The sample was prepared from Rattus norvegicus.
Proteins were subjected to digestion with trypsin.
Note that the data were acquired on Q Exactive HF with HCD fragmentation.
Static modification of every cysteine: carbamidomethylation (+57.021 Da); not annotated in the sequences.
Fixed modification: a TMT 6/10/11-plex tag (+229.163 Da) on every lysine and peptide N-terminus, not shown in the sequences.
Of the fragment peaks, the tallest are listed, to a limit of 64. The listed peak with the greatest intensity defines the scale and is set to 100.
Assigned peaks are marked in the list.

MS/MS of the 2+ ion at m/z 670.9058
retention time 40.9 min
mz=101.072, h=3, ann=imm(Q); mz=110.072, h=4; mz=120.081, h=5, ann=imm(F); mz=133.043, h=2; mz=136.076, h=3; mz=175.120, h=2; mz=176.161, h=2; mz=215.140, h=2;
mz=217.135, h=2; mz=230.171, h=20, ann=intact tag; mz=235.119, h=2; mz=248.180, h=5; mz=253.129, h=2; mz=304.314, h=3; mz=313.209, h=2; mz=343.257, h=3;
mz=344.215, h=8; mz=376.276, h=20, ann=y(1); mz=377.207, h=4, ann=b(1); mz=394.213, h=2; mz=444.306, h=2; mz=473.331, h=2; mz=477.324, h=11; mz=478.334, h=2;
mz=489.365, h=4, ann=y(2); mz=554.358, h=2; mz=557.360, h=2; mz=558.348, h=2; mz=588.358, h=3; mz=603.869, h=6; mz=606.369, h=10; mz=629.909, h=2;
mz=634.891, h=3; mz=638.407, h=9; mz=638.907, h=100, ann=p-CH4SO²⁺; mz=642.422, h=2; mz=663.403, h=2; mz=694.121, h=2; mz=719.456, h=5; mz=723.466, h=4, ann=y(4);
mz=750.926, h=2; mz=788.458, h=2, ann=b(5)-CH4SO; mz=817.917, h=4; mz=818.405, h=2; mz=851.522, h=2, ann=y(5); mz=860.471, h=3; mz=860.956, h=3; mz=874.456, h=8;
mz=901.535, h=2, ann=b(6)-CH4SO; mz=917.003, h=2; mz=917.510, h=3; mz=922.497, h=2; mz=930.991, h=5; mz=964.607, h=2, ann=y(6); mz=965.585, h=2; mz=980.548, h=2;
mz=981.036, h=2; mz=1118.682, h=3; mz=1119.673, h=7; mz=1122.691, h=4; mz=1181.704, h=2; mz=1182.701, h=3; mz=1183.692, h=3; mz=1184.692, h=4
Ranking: {"M[Oxidation]LQSFIK": "90%"}
Precursor mass error: +2.3 ppm
Share of listed intensity explained: 50%
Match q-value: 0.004
Observed mass: 1339.797 Da